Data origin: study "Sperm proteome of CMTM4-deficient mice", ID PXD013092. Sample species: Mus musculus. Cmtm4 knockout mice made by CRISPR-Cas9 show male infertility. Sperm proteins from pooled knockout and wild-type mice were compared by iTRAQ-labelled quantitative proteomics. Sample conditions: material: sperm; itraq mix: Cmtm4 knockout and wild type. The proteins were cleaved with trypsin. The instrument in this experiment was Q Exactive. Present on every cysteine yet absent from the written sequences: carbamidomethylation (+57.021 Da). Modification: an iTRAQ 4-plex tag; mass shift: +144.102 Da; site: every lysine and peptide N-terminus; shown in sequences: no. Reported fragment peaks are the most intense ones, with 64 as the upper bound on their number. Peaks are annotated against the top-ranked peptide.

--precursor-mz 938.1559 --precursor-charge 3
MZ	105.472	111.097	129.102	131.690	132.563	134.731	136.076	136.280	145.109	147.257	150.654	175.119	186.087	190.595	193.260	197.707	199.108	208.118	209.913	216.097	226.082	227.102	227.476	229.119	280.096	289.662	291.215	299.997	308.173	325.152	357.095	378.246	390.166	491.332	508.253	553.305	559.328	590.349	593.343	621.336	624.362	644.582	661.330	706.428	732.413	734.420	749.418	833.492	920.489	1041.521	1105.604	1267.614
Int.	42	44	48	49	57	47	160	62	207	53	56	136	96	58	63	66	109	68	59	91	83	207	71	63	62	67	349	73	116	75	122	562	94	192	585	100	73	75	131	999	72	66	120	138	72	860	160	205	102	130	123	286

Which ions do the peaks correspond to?
y1 (291.215), y2 (378.246), y3 (491.332), y5 (749.418), y7 (1041.521), y9 (1267.614), b1 (308.173), b3 (508.253), b4 (621.336), b5 (734.420), b6 (833.492), b9 (1105.604), a4 (593.343), a5 (706.428), int. QG (186.087), int. PE-CO (199.108), int. SQ (216.097), int. PE (227.102), int. PEY (390.166), immonium Y (136.076), tag ion (145.109)

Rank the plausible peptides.
YAELLVSQGVVNQPEYEEEISK (confident)

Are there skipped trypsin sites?
The peptide contains none.

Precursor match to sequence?
m/z (calc) = 938.1547; error = +1.3 ppm.